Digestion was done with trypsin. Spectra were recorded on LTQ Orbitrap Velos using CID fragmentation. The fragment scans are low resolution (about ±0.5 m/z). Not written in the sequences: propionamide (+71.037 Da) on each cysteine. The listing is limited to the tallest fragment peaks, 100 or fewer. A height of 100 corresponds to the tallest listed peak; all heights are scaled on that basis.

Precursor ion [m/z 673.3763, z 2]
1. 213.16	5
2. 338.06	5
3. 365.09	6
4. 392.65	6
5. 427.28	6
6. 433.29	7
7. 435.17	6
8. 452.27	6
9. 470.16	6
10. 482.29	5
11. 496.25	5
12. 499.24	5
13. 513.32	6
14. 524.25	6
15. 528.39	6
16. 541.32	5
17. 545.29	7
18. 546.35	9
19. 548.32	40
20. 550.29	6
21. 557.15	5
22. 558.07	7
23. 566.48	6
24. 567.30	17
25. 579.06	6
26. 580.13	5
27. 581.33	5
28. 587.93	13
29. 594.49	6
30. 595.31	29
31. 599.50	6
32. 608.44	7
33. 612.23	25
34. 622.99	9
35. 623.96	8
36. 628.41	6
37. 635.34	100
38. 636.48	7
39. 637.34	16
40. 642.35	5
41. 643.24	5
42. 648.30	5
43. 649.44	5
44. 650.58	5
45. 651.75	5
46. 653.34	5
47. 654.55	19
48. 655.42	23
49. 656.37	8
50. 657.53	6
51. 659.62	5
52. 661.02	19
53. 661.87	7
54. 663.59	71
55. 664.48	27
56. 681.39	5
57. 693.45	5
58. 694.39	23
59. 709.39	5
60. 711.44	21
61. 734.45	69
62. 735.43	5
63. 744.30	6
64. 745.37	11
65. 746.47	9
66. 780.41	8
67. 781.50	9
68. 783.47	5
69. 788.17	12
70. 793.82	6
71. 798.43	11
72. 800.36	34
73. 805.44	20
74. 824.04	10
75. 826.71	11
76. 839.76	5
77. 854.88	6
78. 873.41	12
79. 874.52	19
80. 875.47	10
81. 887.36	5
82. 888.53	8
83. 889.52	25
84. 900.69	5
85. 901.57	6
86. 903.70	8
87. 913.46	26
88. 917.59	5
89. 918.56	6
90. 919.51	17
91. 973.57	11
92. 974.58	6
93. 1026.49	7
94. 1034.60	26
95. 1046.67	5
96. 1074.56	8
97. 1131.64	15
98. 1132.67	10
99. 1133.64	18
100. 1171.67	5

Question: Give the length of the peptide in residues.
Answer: Length: 12 residues.

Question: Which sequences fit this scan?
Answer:
  VLVDNAVSPIYR (0.99)

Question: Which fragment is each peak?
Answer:
635.34 → y5
734.45 → y6
548.32 → y4
595.31 → b6-NH3
1034.60 → y9
612.23 → b6
694.39 → b7-NH3
711.44 → b7
805.44 → y7
1133.64 → y10
919.51 → y8
567.30 → y10++
798.43 → b8
781.50 → b8-NH3
780.41 → b8-H2O
636.48 → y5 13C
433.29 → y3-H2O
901.57 → y8-H2O
427.28 → b4
524.25 → b5-NH3
513.32 → a5
541.32 → b5
735.43 → y6 13C
1171.67 → b11
213.16 → b2
693.45 → b7-H2O